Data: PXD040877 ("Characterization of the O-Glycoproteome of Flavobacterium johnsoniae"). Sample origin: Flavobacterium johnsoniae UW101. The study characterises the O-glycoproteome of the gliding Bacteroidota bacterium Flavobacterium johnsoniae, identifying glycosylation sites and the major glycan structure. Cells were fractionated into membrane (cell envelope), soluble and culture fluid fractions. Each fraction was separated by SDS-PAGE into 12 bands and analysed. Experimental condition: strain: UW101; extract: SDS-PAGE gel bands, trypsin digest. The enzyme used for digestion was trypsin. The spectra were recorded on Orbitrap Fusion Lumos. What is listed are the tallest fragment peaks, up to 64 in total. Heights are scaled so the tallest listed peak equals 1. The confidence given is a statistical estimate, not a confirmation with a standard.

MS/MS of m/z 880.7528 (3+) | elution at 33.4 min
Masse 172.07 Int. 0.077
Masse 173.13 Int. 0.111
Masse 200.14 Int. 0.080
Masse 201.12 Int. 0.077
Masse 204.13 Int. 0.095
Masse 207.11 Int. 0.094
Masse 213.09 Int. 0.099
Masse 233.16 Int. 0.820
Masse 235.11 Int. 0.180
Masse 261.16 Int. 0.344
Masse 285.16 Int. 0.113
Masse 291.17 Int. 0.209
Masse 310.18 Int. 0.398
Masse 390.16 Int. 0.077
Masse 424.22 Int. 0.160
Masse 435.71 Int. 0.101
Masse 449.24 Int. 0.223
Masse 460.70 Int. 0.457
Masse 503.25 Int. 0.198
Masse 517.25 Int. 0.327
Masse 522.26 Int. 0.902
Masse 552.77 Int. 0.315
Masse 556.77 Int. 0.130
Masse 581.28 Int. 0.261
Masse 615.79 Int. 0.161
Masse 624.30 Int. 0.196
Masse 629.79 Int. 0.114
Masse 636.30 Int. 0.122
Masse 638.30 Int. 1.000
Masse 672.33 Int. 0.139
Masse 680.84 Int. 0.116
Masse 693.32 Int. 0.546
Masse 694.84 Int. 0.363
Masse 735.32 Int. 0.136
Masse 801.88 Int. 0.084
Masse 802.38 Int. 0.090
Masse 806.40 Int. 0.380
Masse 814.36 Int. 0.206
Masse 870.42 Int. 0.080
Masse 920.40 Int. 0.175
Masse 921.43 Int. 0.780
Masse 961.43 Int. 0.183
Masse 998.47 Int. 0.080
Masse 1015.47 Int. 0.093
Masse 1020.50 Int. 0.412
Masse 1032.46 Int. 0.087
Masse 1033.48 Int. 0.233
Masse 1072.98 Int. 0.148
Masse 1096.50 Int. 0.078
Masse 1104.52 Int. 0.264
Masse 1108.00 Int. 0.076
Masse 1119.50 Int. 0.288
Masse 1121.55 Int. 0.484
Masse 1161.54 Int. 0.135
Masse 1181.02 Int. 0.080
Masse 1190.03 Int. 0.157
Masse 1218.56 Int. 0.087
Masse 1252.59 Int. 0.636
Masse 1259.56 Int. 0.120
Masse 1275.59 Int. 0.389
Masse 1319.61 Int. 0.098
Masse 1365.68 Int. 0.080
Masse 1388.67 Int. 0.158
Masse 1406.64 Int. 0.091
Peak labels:
310.18	y2 +YK
522.26	y4 +PD
636.30	y5 +N
693.32	y6 +G
806.40	y7 +I
921.43	y8 +D
1020.50	y9 +V
1121.55	y10 +T
1252.59	y11 +M
1365.68	y12 +I
390.16	b3 +YPE
735.32	b6 +HAH
920.40	b8 +AN
460.70	b8^2
1033.48	b9 +L
517.25	b9^2
1104.52	b10 +A
552.77	b10^2
1161.54	b11 +G
581.28	b11^2
1275.59	b12 +N
638.30	b12^2
1388.67	b13 +I
694.84	b13^2
1015.47	b9-H2O
629.79	b12-NH3^2
801.88	b15-H2O^2
172.07	int. GN
173.13	int. TV-CO
201.12	int. TV
213.09	int. PD
285.16	int. GNI
802.38	b15-H2O^2+i
Call: YPEHAHANLAGNIMTVDIGNPDYK
ID confidence: 99%
Also possible: none found
Elemental formula: C116H174N32O37S
Monoisotopic mass: 2639.2438 Da
Mass error: -2.7 ppm
Share of listed intensity explained: 66%
Source protein: YD repeat protein (Fjoh_0606, A5FMC0)
Protein positions: 3525-3548
Measured neutral mass: 2639.237 Da
Order not shown by the fragments: Y1-E3, H4-H6, A7-N8, P21-D22, Y23-K24